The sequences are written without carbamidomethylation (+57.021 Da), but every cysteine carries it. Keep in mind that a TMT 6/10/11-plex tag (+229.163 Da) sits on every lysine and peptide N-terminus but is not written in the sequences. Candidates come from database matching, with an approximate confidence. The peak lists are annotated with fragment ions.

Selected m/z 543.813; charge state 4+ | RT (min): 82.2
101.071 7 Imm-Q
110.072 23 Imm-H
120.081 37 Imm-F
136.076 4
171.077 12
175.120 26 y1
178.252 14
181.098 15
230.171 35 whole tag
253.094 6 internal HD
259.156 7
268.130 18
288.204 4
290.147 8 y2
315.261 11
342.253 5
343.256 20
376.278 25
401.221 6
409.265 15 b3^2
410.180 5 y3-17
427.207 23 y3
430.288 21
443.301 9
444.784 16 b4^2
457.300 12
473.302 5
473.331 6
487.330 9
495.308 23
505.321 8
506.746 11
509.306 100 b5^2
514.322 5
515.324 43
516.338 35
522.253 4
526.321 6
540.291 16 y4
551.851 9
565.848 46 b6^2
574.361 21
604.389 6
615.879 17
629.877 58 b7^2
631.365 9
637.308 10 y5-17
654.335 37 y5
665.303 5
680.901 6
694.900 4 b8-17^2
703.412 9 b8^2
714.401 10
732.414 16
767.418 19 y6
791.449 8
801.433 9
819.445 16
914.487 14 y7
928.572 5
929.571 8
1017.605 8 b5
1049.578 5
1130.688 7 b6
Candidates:
1) KTEAELQFLNLHDR (confidence 0.99)
Formula: C91[13C]8H160N24[15N]2O28
Theoretical neutral mass: 2171.2104 Da
Bond coverage: 11 of 13
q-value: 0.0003
Protein match: Diguanylate cyclase and metal dependent phosphohydrolase (Dhaf_4565, B8FWR8)
Location: 492-505
Species: Desulfitobacterium hafniense
Precursor neutral mass: 2171.223 Da
Stretches of unproven order: K1-E3

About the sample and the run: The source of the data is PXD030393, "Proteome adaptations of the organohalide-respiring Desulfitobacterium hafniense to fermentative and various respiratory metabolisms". The sample derives from Desulfitobacterium hafniense DCB-2. Sample conditions: strain: DCB-2; material: cells; extract: OFF-Gel peptide fraction; fraction: 05. The protease here was trypsin. Instrument: Orbitrap Fusion Lumos (fragmentation by HCD).